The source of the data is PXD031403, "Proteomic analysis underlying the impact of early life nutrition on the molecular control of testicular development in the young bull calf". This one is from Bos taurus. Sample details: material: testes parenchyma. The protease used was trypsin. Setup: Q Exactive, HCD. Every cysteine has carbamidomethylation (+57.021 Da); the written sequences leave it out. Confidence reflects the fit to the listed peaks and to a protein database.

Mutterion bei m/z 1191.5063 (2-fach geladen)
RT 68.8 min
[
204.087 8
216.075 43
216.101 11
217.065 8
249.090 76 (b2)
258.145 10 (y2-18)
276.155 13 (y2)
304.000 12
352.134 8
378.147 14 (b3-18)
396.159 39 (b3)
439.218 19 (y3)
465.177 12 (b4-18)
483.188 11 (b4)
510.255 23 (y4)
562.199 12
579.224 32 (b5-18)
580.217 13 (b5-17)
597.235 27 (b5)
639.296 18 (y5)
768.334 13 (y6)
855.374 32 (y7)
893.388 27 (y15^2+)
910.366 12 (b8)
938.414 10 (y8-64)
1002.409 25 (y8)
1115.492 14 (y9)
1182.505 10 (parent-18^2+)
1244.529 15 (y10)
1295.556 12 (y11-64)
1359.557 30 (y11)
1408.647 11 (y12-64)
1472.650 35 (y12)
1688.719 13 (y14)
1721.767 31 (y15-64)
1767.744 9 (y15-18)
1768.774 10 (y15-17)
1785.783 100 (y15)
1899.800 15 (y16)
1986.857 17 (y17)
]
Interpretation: M[Oxidation]TFSNPSELDELM[Oxidation]SEEAYEK
Conf.: firm
Other contenders: nothing close
Mods: oxidation on M1 and oxidation on M13
Formula: C100H152N22O41S2
Precursor error: +2.3 ppm
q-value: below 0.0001
Neutral mass: 2380.998 Da
Residues the ladder does not order: M1-T2, S7-E8, E19-K20